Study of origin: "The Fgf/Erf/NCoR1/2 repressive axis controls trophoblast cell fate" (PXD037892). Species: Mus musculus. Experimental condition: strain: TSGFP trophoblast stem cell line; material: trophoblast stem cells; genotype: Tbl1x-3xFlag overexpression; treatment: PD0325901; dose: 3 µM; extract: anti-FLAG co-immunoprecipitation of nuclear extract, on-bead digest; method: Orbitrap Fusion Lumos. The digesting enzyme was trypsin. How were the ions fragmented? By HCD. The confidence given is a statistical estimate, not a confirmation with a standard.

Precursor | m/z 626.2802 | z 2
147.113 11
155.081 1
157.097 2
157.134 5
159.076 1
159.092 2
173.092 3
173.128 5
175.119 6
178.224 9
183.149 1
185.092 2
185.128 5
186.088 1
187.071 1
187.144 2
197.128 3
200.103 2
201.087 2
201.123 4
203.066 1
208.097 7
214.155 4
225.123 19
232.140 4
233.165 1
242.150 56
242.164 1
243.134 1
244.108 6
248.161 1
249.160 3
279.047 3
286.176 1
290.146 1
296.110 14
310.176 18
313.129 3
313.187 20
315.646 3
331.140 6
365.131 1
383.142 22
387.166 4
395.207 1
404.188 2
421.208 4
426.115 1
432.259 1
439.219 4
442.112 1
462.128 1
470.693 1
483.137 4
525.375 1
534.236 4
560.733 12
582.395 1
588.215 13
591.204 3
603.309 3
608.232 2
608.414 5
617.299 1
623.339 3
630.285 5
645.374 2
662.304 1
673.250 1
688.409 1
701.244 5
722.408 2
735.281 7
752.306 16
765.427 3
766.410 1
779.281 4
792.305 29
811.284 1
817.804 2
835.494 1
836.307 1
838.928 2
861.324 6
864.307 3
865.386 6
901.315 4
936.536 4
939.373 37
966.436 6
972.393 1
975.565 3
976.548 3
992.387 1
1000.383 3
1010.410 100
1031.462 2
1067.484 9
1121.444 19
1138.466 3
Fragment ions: 147.113 = y1 | 200.103 = QA internal | 214.155 = a2 | 225.123 = b2-NH3 | 242.150 = b2 | 279.047 = C(mmts)E internal | 310.176 = y2 | 313.187 = b3 | 421.208 = y3-H2O | 426.115 = FC(mmts)E internal | 439.219 = y3 | 442.112 = C(mmts)EY internal | 483.137 = GFC(mmts)E internal | 560.733 = y9-H2O++ | 588.215 = y4 | 735.281 = y5 | 792.305 = y6 | 939.373 = y7 | 1010.410 = y8 | 1121.444 = y9-NH3 | 1138.466 = y9
Possible identities:
* LQAFGFC(mmts)EYK	99%
Elemental formula: C58H82N12O15S2
Theoretical neutral mass: 1250.5464 Da
Precursor mass error: -0.4 ppm
Matched intensity: 58%
Bond coverage: 9 of 9
Source protein: RNA-binding protein 25 (Rbm25, B2RY56)
Organism: Mus musculus
Measured neutral mass: 1250.546 Da
Likely co-fragmented peptide: ALTTLC(mmts)ELADR (2+), giving 175.119 = y1 | 185.128 = b2 | 286.176 = b3 | 290.146 = y2 | 603.309 = y5 | 752.306 = y6 | 865.386 = y7 | 966.436 = y8 | 1067.484 = y9